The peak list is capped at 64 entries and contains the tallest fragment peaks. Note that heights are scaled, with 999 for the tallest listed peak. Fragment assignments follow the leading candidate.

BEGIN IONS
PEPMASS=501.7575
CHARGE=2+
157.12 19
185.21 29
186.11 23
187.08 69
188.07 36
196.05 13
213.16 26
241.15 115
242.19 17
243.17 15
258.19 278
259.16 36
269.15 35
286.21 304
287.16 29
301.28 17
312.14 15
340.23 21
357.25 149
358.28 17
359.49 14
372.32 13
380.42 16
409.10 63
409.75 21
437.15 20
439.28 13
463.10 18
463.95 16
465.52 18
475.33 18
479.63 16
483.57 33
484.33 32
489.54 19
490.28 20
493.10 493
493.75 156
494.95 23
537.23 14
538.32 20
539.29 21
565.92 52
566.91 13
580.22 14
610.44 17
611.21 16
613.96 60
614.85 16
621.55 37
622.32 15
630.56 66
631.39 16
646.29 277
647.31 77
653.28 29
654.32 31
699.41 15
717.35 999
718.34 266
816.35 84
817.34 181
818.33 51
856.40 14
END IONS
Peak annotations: 646.29 y5; 717.35 y6; 816.35 y7; 286.21 b2; 357.25 b3; 258.19 a2; 493.10 precursor-H2O²⁺; 358.28 b3 M+1; 647.31 y5 M+1; 718.34 y6 M+1
Peptide call: WVAPEC(+57.02)IK
Probability correct: 0.98
PTMs: carbamidomethylation on C6
Monoisotopic mass: 1001.5004 Da
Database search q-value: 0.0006
Observed mass: 1001.500 Da
Stretches of unproven order: P4-K8

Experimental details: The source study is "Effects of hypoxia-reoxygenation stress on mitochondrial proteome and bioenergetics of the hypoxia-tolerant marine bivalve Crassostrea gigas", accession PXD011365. Biological source: Magallana gigas. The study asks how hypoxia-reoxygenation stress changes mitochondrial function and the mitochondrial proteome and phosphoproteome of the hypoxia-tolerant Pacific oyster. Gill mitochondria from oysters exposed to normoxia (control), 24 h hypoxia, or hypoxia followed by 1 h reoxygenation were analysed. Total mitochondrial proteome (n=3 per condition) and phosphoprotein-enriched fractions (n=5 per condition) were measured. Sample conditions: material: gill mitochondria; extract: phosphoprotein-enriched mitochondrial proteins. Digested with trypsin. Fragment masses are of low resolution, good to about 0.5 m/z.